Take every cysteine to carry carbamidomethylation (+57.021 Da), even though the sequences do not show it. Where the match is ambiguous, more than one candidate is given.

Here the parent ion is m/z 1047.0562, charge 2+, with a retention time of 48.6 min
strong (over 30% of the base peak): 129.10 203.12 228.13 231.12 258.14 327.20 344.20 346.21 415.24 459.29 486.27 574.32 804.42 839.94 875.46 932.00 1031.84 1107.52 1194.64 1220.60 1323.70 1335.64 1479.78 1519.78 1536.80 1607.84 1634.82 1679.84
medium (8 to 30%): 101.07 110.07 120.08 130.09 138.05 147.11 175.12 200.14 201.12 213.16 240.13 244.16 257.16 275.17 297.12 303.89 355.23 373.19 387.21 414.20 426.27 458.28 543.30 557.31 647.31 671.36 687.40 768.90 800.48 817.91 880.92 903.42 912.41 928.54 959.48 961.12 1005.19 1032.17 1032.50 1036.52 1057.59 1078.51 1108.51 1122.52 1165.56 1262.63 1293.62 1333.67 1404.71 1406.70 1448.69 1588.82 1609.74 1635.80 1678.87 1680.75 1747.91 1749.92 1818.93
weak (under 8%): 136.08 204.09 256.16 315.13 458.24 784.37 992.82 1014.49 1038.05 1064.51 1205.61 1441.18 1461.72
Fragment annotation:
ion	m/z
imm. Q	101.07
imm. H	110.07
y1-H2O	129.10
y1-NH3	130.09
y1	147.11
a2	203.12
int VL	213.16
b2	231.12
int LAA	256.16
y2-H2O	257.16
y2-NH3	258.14
y2	275.17
int LAAA	327.20
b3	344.20
y3	346.21
int QLL	355.23
b4	415.24
a5	458.28
y4	459.29
b5	486.27
b6	557.31
y5	574.32
b13++	647.31
b8	671.36
y6	687.40
y14++	768.90
y7	800.48
y15++	804.42
b16++	817.91
y16++	839.94
y17++	875.46
y8	928.54
y18++	932.00
b11	1036.52
prec-H2O++	1038.05
y9	1057.59
b12	1165.56
y10	1194.64
b13	1293.62
y11	1323.70
b14	1406.70
y13	1479.78
b15	1519.78
y14	1536.80
y15	1607.84
b16	1634.82
y16	1678.87
b17	1747.91
y17	1749.92
b18	1818.93
Candidate: MVLAAAGGVEHQ(+0.98)QLLDLAQK [0.98]
PTMs: deamidation on Q12
Monoisotopic mass: 2092.0987 Da
Precursor error: -0.4 ppm
Intensity explained: 64%
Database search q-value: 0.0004
From protein: Cytochrome b-c1 complex subunit 1, mitochondrial (UQCRC1, P31930)
Location: 229-248

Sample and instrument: The sample derives from Homo sapiens. Enzymatic digestion was performed using trypsin. The instrument in this experiment was Q Exactive; ions were fragmented by HCD.